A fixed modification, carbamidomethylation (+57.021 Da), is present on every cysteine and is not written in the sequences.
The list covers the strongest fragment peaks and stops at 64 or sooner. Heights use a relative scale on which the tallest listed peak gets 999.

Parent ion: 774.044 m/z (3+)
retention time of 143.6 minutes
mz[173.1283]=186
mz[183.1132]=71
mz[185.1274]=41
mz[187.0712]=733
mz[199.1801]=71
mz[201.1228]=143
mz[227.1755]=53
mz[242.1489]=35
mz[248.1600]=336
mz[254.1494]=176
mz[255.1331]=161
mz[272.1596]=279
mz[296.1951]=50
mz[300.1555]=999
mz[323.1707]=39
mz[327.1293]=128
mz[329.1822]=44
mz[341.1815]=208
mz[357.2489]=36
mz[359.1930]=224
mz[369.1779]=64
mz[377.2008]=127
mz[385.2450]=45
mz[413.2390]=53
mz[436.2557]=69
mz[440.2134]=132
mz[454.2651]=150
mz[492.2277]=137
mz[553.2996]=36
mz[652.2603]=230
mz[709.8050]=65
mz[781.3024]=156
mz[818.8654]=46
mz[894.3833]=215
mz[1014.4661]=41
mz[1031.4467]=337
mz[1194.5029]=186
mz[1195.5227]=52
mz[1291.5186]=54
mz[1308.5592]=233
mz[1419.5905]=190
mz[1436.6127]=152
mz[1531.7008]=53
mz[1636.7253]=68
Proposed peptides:
1. DALLSALSIQNYHLECN(+0.98)ETK, 99%
Mods: deamidation on N17; Molecular formula: C99H158N26O36S; Calculated monoisotopic mass: 2319.1053 Da; Intensity explained: 80%; Cleavages seen: 14 of 19; Protein match: Spectrin beta chain, non-erythrocytic 1 (Sptbn1, Q62261); Neutral mass: 2319.110 Da
Ion assignments: 300.1555 is b3, 187.0712 is b2, 1031.4467 is y8, 248.1600 is y2, 272.1596 is a3, 1308.5592 is y10, 652.2603 is y5, 359.1930 is y3-H2O, 894.3833 is y7, 1419.5905 is y11-NH3, 173.1283 is internal-LS-CO, 1194.5029 is y9, 781.3024 is y6, 1436.6127 is y11, 201.1228 is internal-LS, 492.2277 is y4, 377.2008 is y3, 183.1132 is internal-LS-H2O, 199.1801 is internal-LL-CO, 1636.7253 is y13, 709.8050 is y11-H2O++, 1291.5186 is y10-NH3, 413.2390 is b4, 227.1755 is internal-LL, 818.8654 is y13++, 385.2450 is a4, 329.1822 is internal-SIQ, 185.1274 is internal-AL, 553.2996 is b6-H2O, 242.1489 is internal-IQ

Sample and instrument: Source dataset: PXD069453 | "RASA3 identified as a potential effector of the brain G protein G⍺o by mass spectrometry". The sample was obtained from Mus musculus. Sample conditions: material: whole brain lysate immunoprecipitate; treatment: anti-Gαo IP, GTPγS; dose: 100 µM nucleotide; extract: gel plug in-gel tryptic digest. Enzyme: trypsin. Instrument of acquisition: Q Exactive Plus.